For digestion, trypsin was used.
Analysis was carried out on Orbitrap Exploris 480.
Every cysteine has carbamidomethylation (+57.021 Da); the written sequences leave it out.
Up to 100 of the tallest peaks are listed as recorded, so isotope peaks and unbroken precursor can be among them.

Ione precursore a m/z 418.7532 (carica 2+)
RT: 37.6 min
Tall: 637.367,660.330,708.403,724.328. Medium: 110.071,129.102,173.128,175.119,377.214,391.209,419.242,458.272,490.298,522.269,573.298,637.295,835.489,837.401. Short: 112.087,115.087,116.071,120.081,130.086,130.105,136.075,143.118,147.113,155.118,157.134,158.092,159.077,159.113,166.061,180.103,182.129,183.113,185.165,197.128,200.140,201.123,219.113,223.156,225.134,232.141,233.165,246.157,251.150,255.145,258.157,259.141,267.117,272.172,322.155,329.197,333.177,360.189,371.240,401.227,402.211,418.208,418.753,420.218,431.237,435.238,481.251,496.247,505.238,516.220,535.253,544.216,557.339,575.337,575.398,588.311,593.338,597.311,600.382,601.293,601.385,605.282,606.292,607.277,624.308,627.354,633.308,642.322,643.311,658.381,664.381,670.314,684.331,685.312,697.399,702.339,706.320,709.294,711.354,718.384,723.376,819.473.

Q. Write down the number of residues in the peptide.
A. Peptide length = 7 residues.

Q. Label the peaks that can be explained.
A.
175.119,y1
377.214,y3
490.298,y4
637.367,y5
708.403,y6
200.140,b2
158.092,y1-NH3
258.157,y2-H2O
259.141,y2-NH3
360.189,y3-NH3
182.129,b2-H2O
183.113,b2-NH3
329.197,b3-H2O
418.753,precursor++
112.087,R-NH3 immonium
120.081,F immonium

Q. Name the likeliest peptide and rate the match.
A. KAFITTR
Estimated confidence: almost certain, 98%
Other possibilities: -

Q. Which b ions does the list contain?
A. b2.

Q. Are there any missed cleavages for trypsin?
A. After K1; 1 in total.

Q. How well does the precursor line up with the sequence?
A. The deviation from the calculated m/z of 418.7531 is +0.3 ppm.